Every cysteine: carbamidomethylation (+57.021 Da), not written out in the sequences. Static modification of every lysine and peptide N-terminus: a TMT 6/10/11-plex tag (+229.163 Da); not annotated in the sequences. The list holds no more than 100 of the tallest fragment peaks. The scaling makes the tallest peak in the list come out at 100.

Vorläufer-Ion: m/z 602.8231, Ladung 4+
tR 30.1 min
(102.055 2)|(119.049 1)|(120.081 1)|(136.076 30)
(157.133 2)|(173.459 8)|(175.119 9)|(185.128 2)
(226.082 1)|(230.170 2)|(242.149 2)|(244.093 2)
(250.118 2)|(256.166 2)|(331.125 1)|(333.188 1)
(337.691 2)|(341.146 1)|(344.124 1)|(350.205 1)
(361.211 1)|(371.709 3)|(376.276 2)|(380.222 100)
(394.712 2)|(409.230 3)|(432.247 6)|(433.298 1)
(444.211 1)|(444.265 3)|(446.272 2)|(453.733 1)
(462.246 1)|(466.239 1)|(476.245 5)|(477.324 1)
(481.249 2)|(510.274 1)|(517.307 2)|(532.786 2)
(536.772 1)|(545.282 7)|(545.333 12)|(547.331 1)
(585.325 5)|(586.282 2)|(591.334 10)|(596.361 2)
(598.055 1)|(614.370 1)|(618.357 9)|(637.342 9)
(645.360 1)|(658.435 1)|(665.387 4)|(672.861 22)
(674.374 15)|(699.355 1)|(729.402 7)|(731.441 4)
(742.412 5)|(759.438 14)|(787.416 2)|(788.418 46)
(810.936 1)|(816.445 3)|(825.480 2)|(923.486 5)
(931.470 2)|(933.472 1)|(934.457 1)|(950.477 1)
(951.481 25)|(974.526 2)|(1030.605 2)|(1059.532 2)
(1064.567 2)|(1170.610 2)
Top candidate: MALENYLAALQSDPPRPHR
How sure: 99%
Mods: only the fixed ones; Chemical formula: C103[13C]4H171N30[15N]O30S; Monoisotopic mass: 2407.2633 Da; Error: -0.0 ppm; Share of listed intensity explained: 79%; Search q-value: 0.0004; Taxon: Homo sapiens; Observed mass: 2407.263 Da; Stretches of unproven order: A9-L10, S12-D13, P14-R16, P17-H18
Marked peaks: 102.055 [imm E], 136.076 [imm Y], 157.133 [int AL-CO], 175.119 [y1], 185.128 [int AL], 226.082 [int EN-H2O], 230.170 [tag ion], 242.149 [int LQ], 244.093 [int EN], 256.166 [int LAA], 331.125 [int QSD], 361.211 [b1], 371.709 [y6-NH3++], 380.222 [y6++], 409.230 [y3], 432.247 [b2], 444.211 [int LQSD], 466.239 [int DPPR], 481.249 [y8++], 536.772 [y9-NH3++], 545.282 [y9++], 545.333 [b3], 585.325 [int PPRPH], 637.342 [y11++], 645.360 [y5-NH3], 672.861 [y12++], 674.374 [b4], 729.402 [y13++], 742.412 [y6-NH3], 759.438 [y6], 788.418 [b5], 810.936 [y14++], 923.486 [a6], 933.472 [b6-H2O], 934.457 [b6-NH3], 951.481 [b6], 1064.567 [b7]

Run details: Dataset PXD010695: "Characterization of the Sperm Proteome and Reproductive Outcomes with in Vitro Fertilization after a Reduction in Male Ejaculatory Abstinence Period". The biological material was derived from Homo sapiens. Conditions of this sample: material: sperm from semen; clinical group: normal. Proteolysis: trypsin. Fragmentation: HCD; instrument: Orbitrap Fusion.